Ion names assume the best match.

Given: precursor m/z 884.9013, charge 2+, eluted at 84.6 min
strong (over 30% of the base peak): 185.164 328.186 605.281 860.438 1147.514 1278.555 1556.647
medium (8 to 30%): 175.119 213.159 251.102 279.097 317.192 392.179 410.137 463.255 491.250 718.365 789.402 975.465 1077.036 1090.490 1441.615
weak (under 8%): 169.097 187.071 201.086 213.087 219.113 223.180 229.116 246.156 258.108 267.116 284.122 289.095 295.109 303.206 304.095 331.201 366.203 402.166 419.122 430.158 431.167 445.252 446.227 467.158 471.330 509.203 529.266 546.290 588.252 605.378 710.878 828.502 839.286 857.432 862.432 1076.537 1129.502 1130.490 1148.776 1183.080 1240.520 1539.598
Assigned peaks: y1 175.119 | y2 246.156 | y3 317.192 | y4 445.252 | y5 605.281 | y6 718.365 | y7 789.402 | y8 860.438 | y9 975.465 | y10 1090.490 | y11 1147.514 | y12 1278.555 | y13 1441.615 | y14 1556.647 | b2 213.159 | b3 328.186 | b4 491.250 | y5-NH3 588.252 | y11-H2O 1129.502 | y11-NH3 1130.490 | a2 185.164 | a4 463.255 | internal DA 187.071 | internal ID 229.116 | internal DY-CO 251.102 | internal DAA 258.108 | internal YM-CO 267.116 | internal DY 279.097 | internal C(+57.02)Q 289.095 | internal YM 295.109 | internal MGD 304.095 | internal IDY 392.179 | internal DYM 410.137 | internal MGDD 419.122 | internal C(+57.02)QAA 431.167 | internal DYMG 467.158
Best match: VIDYMGDDAAIC(+57.02)QAAR (0.99)
Modified residues: carbamidomethylation on C12
Matched intensity: 90%
Protein's organism: Ruegeria pomeroyi
Order not shown by the fragments: V1-I2

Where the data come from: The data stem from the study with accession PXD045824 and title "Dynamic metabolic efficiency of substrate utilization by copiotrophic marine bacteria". Species in the dataset: Alteromonas macleodii and Ruegeria pomeroyi DSS-3. Experimental condition: strain: DSS-3; material: cells; medium: acetate. enzyme=trypsin. Run on Orbitrap Fusion.